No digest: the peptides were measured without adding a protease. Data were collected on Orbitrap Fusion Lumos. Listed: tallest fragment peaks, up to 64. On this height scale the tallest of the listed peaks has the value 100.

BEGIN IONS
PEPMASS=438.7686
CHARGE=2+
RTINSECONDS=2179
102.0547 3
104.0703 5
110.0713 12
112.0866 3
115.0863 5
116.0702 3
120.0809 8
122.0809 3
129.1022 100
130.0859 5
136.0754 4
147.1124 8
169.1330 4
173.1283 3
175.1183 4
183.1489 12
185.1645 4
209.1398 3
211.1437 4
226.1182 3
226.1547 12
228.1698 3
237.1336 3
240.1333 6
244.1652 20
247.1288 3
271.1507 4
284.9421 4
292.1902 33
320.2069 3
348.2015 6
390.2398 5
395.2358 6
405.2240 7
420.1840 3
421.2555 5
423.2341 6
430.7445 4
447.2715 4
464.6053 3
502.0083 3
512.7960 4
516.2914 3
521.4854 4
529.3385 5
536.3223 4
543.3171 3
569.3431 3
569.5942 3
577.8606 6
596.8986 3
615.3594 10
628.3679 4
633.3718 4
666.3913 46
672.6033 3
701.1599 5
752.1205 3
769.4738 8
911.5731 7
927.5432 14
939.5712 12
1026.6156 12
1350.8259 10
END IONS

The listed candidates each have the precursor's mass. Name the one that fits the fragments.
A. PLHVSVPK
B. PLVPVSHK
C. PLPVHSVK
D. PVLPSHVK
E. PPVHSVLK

A, which is PLHVSVPK. Looking at matched b and y ions, we get 9 for A, 4 for B, 5 for C, 2 for D and 2 for E.

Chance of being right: 0.99
Fragment assignments:
| m/z | ion |
|---|---|
| 147.1124 | y1 |
| 244.1652 | y2 |
| 529.3385 | y5 |
| 666.3913 | y6 |
| 390.2398 | y7(2+) |
| 211.1437 | b2 |
| 348.2015 | b3 |
| 447.2715 | b4 |
| 633.3718 | b6 |
| 129.1022 | y1-H2O |
| 130.0859 | y1-NH3 |
| 226.1547 | y2-H2O |
| 516.2914 | b5-H2O |
| 615.3594 | b6-H2O |
| 183.1489 | a2 |
| 320.2069 | a3 |
| 423.2341 | int HVSV |
| 110.0713 | Imm-H |